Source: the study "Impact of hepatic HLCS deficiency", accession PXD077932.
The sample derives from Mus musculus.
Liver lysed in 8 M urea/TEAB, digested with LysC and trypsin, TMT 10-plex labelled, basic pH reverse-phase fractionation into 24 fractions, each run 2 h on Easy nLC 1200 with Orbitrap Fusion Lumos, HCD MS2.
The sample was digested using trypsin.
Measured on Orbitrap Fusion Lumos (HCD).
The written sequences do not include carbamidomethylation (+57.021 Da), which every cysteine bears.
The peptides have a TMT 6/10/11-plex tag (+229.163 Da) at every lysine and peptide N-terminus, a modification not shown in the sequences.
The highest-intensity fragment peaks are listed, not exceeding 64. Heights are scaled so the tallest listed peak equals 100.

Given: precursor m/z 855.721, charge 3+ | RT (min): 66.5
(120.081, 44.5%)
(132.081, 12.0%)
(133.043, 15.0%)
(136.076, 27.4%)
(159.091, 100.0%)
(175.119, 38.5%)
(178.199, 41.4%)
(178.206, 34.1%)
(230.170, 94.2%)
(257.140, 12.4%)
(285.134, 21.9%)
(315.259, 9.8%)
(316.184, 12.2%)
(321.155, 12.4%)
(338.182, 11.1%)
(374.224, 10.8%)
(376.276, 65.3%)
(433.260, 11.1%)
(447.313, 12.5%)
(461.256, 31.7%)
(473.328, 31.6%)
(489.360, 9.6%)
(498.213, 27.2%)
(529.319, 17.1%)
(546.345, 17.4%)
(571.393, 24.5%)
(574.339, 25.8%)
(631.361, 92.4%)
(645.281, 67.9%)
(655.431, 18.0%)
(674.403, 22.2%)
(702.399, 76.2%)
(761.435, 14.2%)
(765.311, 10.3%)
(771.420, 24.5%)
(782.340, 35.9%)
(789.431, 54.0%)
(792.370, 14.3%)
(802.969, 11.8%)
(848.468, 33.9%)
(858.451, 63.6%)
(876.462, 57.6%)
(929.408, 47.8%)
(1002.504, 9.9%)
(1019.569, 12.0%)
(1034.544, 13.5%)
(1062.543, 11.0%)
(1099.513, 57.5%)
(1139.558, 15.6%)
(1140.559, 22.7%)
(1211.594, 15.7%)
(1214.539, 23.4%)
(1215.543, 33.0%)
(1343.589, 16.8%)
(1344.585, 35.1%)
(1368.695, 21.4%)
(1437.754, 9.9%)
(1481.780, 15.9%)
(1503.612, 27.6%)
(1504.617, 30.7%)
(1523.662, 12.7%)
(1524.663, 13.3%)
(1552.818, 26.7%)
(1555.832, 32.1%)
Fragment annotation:
m/z 120.081: imm F
m/z 133.043: imm C(cam)
m/z 136.076: imm Y
m/z 159.091: imm W
m/z 175.119: y1
m/z 230.170: tag ion
m/z 257.140: internal FH-CO
m/z 285.134: internal FH
m/z 321.155: y2-NH3
m/z 338.182: y2
m/z 374.224: b2
m/z 433.260: a3
m/z 461.256: b3
m/z 498.213: y3
m/z 546.345: a4
m/z 574.339: b4
m/z 631.361: b5
m/z 645.281: y4
m/z 674.403: a6
m/z 702.399: b6
m/z 761.435: a7
m/z 765.311: y5-NH3
m/z 771.420: b7-H2O
m/z 782.340: y5
m/z 789.431: b7
m/z 848.468: a8
m/z 858.451: b8-H2O
m/z 876.462: b8
m/z 929.408: y6
m/z 1034.544: a9
m/z 1062.543: b9
m/z 1099.513: y8
m/z 1214.539: y9
m/z 1215.543: y9+i
m/z 1343.589: y10
m/z 1503.612: y11
m/z 1504.617: y11+i
m/z 1523.662: b13
m/z 1524.663: b13+i
Candidate: GSSLGASSWCEDGLFHFCYR (confidence 0.99)
Modifications: only the fixed ones
Chemical formula: C110[13C]4H162N29[15N]O34S2
Monoisotopic mass: 2564.1416 Da
Share of listed intensity explained: 72%
Backbone bonds with an ion: 18 of 19
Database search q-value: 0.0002